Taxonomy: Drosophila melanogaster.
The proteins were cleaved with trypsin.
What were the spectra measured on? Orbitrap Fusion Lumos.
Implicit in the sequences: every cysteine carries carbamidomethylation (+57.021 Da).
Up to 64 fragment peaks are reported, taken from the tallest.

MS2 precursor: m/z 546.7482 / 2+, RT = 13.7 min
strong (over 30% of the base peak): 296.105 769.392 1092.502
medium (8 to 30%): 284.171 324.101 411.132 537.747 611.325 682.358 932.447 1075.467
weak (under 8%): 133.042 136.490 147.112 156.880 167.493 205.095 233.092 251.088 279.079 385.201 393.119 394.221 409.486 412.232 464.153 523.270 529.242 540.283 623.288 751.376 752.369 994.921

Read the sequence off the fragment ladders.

Given a precursor m/z of 546.7482 and a charge of 2+, the neutral mass equals 1091.482 Da.

y series | from C-terminus | start H2O + H+ (19.018):
y1 147.112: +128.094 = K
y2 284.171: +137.059 = H
y3 412.232: +128.061 = Q
y4 540.283: +128.051 = Q
y5 611.325: +71.042 = A
y6 682.358: +71.033 = A
y7 769.392: +87.034 = S
y8 932.447: +163.055 = Y
What remains between the final y ion and the whole peptide (MH+)? 160.04 = C(+57.02)

b series, reading in from the N-terminus, initial value a proton (1.007):
b2 324.101: +323.094 = tentatively C(+57.02) + Y, order unknown
b3 411.132: +87.031 = S

Record: peptide CYSAAQQHK, matched; mass 1091.482 Da, calculated.

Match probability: 99%
Identified fragments:
- 769.39: y7
- 296.11: a2
- 682.36: y6
- 611.33: y5
- 932.45: y8
- 324.10: b2
- 537.75: parent-18(2+)
- 411.13: b3
- 284.17: y2
- 540.28: y4
- 133.04: a1
- 752.37: y7-17
- 385.20: y7(2+)
- 751.38: y7-18
- 393.12: b3-18
- 394.22: y3-18
- 147.11: y1
- 412.23: y3
- 464.15: b4-18